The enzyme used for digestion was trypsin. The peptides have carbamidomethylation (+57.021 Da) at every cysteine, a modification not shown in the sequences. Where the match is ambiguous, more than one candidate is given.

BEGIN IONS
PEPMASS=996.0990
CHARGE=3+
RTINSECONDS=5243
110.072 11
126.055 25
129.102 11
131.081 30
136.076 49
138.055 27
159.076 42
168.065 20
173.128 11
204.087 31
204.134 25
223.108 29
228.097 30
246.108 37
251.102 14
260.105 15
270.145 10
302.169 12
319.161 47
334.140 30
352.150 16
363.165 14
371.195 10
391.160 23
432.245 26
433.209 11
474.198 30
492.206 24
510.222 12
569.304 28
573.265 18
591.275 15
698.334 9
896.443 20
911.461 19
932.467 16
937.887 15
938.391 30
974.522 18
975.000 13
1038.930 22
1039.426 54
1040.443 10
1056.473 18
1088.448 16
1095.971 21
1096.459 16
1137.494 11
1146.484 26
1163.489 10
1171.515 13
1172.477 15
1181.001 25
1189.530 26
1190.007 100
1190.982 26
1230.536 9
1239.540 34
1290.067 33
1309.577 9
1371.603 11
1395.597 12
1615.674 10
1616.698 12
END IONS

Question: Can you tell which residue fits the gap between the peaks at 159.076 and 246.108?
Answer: The separation is 87.032, consistent with serine (S) at residue mass 87.032.

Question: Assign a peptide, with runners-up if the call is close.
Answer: SASYTVSTISDMQGYSHDCPTEHLN[Deamidated]GK (99%)

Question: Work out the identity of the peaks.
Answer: H immonium = 110.07; y1-H2O = 129.10; a2 = 131.08; Y immonium = 136.08; b2 = 159.08; y2 = 204.13; int. SY-CO = 223.11; b3-H2O = 228.10; b3 = 246.11; int. SY = 251.10; int. MQ = 260.11; int. STI = 302.17; y3 = 319.16; int. SYT-H2O = 334.14; int. SYT = 352.15; b4-H2O = 391.16; y4 = 432.25; b5-H2O = 492.21; b5 = 510.22; y5 = 569.30; b6-H2O = 591.28; y6 = 698.33; y8 = 896.44; y16²⁺ = 937.89; y16²⁺ M+1 = 938.39; y18²⁺ = 1038.93; y18²⁺ M+1 = 1039.43; y9 = 1056.47; y20-NH3²⁺ = 1137.49; y10 = 1171.52; y21-NH3²⁺ = 1181.00; y22-NH3²⁺ = 1230.54; b13 = 1371.60; y12 = 1395.60; y14 = 1615.67